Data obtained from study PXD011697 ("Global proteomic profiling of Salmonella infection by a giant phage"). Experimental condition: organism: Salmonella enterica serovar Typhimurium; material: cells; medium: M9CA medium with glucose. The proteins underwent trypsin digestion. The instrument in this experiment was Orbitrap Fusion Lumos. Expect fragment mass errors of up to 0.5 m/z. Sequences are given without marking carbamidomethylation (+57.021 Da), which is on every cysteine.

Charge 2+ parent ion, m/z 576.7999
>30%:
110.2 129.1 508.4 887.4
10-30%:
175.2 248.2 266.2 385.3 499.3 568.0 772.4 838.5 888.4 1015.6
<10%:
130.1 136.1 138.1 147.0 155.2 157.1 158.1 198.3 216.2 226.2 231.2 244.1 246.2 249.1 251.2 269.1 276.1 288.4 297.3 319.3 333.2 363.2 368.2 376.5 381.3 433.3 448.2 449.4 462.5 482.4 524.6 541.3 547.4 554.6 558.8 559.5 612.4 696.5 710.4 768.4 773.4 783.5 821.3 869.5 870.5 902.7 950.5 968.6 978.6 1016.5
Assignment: HKDCINPLR [very high, 99%]
Mods: only the fixed ones | Formula: C48H81N17O14S | Backbone bonds with an ion: 7 of 8 | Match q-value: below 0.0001 | Precursor neutral mass: 1151.585 Da | Residues the ladder does not order: P7-L8
Ion assignments:
y7: 887.4
y8(2+): 508.4
y8: 1015.6
b2: 266.2
y6: 772.4
y1: 175.2
p-H2O(2+): 568.0
b2-H2O: 248.2
y4: 499.3
y7 iso1: 888.4
y3: 385.3
y3-NH3: 368.2
b3-H2O: 363.2
y8 iso1: 1016.5
y5: 612.4
b3: 381.3
y4-NH3: 482.4
y7-NH3: 870.5
b8: 978.6
b6: 768.4
a8: 950.5
b4: 541.3
y6 iso1: 773.4
y7-H2O: 869.5